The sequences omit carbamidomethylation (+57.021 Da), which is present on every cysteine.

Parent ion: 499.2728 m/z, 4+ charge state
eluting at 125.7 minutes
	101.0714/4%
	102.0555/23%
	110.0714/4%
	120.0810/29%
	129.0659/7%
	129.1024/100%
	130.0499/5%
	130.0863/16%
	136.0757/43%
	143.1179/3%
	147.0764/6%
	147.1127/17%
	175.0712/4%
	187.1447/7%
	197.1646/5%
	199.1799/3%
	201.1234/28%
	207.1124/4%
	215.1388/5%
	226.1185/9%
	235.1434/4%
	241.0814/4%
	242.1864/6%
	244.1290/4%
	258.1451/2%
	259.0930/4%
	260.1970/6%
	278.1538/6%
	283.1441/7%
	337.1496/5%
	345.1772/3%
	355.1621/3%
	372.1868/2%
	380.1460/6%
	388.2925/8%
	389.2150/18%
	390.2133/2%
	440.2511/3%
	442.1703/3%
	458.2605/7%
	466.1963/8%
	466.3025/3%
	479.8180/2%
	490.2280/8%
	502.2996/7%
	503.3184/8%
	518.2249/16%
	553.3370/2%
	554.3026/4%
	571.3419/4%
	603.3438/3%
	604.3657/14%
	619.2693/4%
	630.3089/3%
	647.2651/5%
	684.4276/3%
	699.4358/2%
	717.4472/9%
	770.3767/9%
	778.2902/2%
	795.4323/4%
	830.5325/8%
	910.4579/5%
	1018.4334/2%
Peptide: EDKYEEEIKILTDKLK, 0.99
Elemental formula: C89H148N20O31 | Intensity explained: 54% | Organism: Homo sapiens | Residues the ladder does not order: E1-I8
Peak labels:
| m/z | ion |
|---|---|
| 147.1127 | y1 |
| 260.1970 | y2 |
| 388.2925 | y3 |
| 503.3184 | y4 |
| 604.3657 | y5 |
| 717.4472 | y6 |
| 830.5325 | y7 |
| 479.8180 | y8++ |
| 129.1024 | y1-H2O |
| 130.0863 | y1-NH3 |
| 242.1864 | y2-H2O |
| 699.4358 | y6-H2O |
| 355.1621 | b3-H2O |
| 518.2249 | b4-H2O |
| 647.2651 | b5-H2O |
| 1018.4334 | b8-H2O |
| 630.3089 | b10-H2O++ |
| 102.0555 | a1 |
| 345.1772 | a3 |
| 458.2605 | internal LTDK |
| 136.0757 | imm Y |

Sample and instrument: Species of origin: Homo sapiens. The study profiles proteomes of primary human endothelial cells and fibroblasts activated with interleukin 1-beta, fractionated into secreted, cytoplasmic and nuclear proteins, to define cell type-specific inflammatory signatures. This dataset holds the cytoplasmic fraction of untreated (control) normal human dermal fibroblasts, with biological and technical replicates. Experimental condition: material: primary fibroblasts; treatment: untreated control; extract: cytoplasmic fraction; method: LC-MS/MS data-dependent, Q Exactive, label-free. The digest was prepared with trypsin. The technique used to fragment the peptides was HCD.